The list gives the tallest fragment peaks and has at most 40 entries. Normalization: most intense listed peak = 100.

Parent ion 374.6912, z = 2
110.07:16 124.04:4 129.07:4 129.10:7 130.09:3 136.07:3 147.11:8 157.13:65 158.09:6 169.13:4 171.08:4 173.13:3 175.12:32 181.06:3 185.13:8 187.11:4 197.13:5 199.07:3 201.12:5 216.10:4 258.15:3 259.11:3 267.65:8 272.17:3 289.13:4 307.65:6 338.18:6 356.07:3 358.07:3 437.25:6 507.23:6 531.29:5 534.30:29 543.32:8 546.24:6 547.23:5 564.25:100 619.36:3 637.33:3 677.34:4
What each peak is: 175.12 (y1 +R) | 564.25 (y5) | 677.34 (y6 +I) | 185.13 (b2 +AI) | 158.09 (y1-NH3) | 289.13 (y2-NH3) | 546.24 (y5-H2O) | 547.23 (y5-NH3) | 157.13 (a2) | 258.15 (int(IGS)) | 259.11 (int(GSN))
Peptide call: AIGSNMR
Confidence: 98%
Modifications: none | Calculated mass: 747.3698 Da | Matched intensity: 59% | Backbone bonds with an ion: 3 of 6 | Observed mass: 747.368 Da | Residues whose order the peaks leave open: G3-M6

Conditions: Source species: Bos taurus. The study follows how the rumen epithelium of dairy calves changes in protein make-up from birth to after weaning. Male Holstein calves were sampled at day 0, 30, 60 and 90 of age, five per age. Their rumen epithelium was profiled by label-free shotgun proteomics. Conditions of this sample: strain: Holstein; material: rumen epithelium. For digestion, trypsin was used. Peptides were fragmented with HCD and the spectra were recorded on Q Exactive HF.